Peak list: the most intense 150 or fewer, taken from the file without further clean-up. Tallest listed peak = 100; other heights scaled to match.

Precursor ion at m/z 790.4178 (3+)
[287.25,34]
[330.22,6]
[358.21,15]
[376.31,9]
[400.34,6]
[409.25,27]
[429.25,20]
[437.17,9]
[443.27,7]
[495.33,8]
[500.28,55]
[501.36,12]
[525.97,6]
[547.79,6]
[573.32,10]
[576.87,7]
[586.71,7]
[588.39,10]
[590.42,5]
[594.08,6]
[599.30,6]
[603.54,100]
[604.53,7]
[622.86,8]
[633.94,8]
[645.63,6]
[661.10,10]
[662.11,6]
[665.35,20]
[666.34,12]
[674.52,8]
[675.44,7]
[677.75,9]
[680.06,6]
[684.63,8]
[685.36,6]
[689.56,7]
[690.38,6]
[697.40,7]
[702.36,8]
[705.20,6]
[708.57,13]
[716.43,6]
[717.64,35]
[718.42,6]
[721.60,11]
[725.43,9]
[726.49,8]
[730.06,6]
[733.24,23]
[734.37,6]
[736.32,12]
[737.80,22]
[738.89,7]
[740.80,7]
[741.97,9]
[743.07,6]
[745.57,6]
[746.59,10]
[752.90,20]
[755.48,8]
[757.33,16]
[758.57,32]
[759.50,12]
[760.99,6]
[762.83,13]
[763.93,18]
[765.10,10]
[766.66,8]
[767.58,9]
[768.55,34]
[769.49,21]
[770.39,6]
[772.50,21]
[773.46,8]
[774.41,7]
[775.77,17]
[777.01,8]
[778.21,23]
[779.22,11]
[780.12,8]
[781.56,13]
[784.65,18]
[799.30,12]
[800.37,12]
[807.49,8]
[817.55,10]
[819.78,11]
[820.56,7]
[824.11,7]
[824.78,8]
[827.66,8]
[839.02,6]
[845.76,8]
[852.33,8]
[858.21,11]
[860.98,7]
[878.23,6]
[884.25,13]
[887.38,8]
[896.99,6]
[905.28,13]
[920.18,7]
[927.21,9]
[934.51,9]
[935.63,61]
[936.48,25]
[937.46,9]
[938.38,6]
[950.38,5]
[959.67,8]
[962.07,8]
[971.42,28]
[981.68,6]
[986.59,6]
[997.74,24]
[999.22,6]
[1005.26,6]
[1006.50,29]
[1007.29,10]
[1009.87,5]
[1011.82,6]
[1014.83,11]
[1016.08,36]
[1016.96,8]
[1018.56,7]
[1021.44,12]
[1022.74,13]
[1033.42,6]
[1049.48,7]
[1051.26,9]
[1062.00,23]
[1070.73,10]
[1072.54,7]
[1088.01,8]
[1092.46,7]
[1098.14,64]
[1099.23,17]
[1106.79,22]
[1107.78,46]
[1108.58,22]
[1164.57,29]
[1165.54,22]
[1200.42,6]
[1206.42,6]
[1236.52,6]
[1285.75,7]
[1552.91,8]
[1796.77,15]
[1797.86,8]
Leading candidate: (tmt)-QAAPPIELDAVW(diox)EDIRER
Estimated probability: 85%
Mods: a TMT 6/10/11-plex tag on the N-terminus and dioxidation on W12
Precursor error: +3.8 ppm
Matched intensity: 34%
Bonds covered: 11 of 17
Protein's organism: Homo sapiens
Fragment ions: 573.32 = y4 | 287.25 = y4^2 | 817.55 = y6 | 409.25 = y6^2 | 603.54 = y9^2 | 661.10 = y10^2 | 717.64 = y11^2 | 887.38 = y14^2 | 935.63 = y15^2 | 971.42 = y16^2 | 1006.50 = y17^2 | 358.21 = b1 | 429.25 = b2 | 500.28 = b3 | 807.49 = b6 | 1049.48 = b8 | 1164.57 = b9 | 1552.91 = b12 | 1796.77 = b14 | 1098.14 = b17^2 | 443.27 = y3-NH3 | 799.30 = y6-H2O | 330.22 = a1 | 784.65 = parent-H2O^3 | 501.36 = b3 13C | 1165.54 = b9 13C | 1797.86 = b14 13C

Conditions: The sample was sourced from Homo sapiens. Enzyme used for proteolysis: trypsin. Recorded with CID fragmentation (instrument: Orbitrap Fusion Lumos). The fragment scans are low resolution (about ±0.5 m/z).